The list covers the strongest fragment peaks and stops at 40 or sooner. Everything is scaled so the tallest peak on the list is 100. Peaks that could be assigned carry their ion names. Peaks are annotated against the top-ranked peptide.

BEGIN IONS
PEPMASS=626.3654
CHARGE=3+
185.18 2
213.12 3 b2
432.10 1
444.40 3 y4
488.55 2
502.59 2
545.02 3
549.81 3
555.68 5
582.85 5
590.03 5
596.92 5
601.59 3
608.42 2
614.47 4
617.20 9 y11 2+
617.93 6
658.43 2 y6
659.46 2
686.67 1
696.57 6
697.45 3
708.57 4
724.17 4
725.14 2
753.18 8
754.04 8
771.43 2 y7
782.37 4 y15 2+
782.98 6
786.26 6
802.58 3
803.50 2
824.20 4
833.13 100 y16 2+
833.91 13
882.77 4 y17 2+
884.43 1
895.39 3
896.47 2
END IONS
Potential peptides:
- IVTGGTDVHLILVDLSPK (prob. 0.99)
Modifications: none | Intensity explained: 51% | Bonds covered: 7 of 17 | Taxon: Bemisia tabaci | Order not shown by the fragments: G4-D7, V8-I11, V13-D14, L15-K18

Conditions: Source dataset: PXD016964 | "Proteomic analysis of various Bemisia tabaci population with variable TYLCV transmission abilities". The sample material stems from Bemisia tabaci. Experimental condition: material: whole adult insects; medium: cotton seedlings. Protein digestion was performed with trypsin. Instrument used: LTQ Orbitrap Velos. Expect fragment mass errors of up to 0.5 m/z.